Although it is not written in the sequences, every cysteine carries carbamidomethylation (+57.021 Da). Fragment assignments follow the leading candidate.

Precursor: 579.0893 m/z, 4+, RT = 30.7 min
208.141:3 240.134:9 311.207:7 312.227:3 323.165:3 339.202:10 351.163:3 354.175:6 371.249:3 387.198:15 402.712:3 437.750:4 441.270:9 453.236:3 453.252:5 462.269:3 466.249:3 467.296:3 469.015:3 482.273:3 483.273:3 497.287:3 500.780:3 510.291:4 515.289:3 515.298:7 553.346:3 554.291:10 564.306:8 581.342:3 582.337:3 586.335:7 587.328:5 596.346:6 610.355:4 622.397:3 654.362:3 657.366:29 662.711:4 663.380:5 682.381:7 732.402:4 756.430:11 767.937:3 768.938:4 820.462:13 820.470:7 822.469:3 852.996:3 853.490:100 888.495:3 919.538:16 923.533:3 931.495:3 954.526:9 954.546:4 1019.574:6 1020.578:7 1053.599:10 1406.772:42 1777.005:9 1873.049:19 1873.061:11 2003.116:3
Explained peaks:
* 387.198 = y3
* 515.298 = y4
* 586.335 = y5
* 657.366 = y6
* 756.430 = y7
* 853.490 = y8
* 954.546 = y9
* 1053.599 = y10
* 1406.772 = y14
* 767.937 = y15++
* 852.996 = y17++
* 888.495 = y18++
* 1873.061 = y19
* 312.227 = b3
* 441.270 = b4
* 497.287 = y4-H2O
* 582.337 = y11-H2O++
* 820.470 = b17-NH3++
* 240.134 = internal PAA
* 339.202 = internal PAAV
* 354.175 = internal PGAQ
* 467.296 = internal PAAVK
* 554.291 = internal PGAQVT
Match: VVLEPAAVKPGAQVTPVAAKPDR
Estimated confidence: 0.99
PTMs: none; Elemental formula: C104H177N29O30; Precursor mass error: +2.8 ppm; Intensity explained: 59%; Backbone bonds with an ion: 14 of 22; From protein: RND family efflux transporter, MFP subunit (CCNA_00979, A0A0H3C6V7); Species: Caulobacter vibrioides

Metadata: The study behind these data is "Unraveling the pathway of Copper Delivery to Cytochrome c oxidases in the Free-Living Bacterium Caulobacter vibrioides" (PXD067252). Species: Caulobacter vibrioides NA1000. Experimental condition: strain: NA1000; material: whole cells. The protease here was trypsin. Spectra were acquired on timsTOF Pro.